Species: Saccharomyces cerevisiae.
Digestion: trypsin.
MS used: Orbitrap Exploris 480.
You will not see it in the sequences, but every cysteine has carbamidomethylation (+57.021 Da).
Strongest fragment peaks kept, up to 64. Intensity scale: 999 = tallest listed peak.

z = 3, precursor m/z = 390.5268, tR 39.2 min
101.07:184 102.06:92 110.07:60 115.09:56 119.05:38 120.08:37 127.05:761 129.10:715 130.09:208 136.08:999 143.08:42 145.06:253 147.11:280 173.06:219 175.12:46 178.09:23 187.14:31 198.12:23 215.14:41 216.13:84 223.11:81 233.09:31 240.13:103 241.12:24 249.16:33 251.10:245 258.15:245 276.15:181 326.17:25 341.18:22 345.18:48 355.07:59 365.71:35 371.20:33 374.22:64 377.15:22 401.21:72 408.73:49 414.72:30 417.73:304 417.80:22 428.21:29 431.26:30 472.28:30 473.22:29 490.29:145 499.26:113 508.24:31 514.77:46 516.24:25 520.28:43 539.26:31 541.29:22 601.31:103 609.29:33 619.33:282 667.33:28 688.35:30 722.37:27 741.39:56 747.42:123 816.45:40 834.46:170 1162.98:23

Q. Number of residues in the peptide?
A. Number of residues: 10.

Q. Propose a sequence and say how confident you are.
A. GDYSKETIEK - near certain

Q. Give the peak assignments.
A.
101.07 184 unknown
102.06 92 immonium E
110.07 60 unknown
115.09 56 unknown
119.05 38 unknown
120.08 37 unknown
127.05 761 unknown
129.10 715 y1-H2O
130.09 208 y1-NH3
136.08 999 immonium Y
143.08 42 unknown
145.06 253 a2
147.11 280 y1
173.06 219 b2
175.12 46 unknown
178.09 23 unknown
187.14 31 int. TI-CO
198.12 23 int. SK-H2O
215.14 41 int. TI
216.13 84 int. SK
223.11 81 int. YS-CO
233.09 31 int. YS-H2O
240.13 103 unknown
241.12 24 unknown
249.16 33 unknown
251.10 245 int. YS
258.15 245 y2-H2O
276.15 181 y2
326.17 25 unknown
341.18 22 unknown
345.18 48 int. SKE
355.07 59 unknown
365.71 35 y6-NH3^2+
371.20 33 unknown
374.22 64 y6^2+
377.15 22 unknown
401.21 72 unknown
408.73 49 y7-H2O^2+
414.72 30 unknown
417.73 304 y7^2+
417.80 22 unknown
428.21 29 unknown
431.26 30 unknown
472.28 30 y4-H2O
473.22 29 unknown
490.29 145 y4
499.26 113 y8^2+
508.24 31 int. YSKE
514.77 46 unknown
516.24 25 unknown
520.28 43 unknown
539.26 31 unknown
541.29 22 unknown
601.31 103 y5-H2O
609.29 33 unknown
619.33 282 y5
667.33 28 unknown
688.35 30 unknown
722.37 27 unknown
741.39 56 unknown
747.42 123 y6
816.45 40 y7-H2O
834.46 170 y7
1162.98 23 unknown